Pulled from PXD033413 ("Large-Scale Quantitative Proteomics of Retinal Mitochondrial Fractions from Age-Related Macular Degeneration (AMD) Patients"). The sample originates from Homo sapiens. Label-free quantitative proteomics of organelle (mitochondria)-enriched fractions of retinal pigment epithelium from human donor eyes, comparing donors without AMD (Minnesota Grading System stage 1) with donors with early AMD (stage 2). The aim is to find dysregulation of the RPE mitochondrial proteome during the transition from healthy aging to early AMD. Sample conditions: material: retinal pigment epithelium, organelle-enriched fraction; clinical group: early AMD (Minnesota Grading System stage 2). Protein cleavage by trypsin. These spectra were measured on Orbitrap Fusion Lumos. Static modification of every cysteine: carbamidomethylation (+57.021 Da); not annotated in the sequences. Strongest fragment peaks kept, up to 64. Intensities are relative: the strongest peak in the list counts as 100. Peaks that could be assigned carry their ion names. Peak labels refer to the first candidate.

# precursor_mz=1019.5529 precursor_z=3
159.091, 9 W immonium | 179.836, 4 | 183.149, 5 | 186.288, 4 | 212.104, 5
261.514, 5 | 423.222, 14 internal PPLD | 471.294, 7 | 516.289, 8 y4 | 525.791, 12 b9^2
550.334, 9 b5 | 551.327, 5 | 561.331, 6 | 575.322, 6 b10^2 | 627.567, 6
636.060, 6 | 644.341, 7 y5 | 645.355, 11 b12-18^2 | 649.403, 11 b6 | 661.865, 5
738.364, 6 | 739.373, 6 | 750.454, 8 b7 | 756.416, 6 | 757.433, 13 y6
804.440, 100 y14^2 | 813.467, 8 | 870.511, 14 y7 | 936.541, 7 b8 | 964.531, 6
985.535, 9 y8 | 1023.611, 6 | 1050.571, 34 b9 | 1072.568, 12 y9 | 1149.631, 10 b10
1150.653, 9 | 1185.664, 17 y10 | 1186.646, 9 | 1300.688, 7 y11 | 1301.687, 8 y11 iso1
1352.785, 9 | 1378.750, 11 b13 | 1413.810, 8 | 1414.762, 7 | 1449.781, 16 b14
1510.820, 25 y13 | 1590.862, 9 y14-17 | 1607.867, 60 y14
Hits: {"LSIHVVTWNVASAAPPLDLSDLLQLNNR": "near certain, 99%"}
Formula: C137H222N38O41
Precursor mass error: -2.8 ppm
Intensity explained: 76%
Bond coverage: 17 of 27
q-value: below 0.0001
Source protein: Inositol polyphosphate 5-phosphatase K (INPP5K, Q9BT40)
Position in protein: 14-41
Neutral mass: 3055.637 Da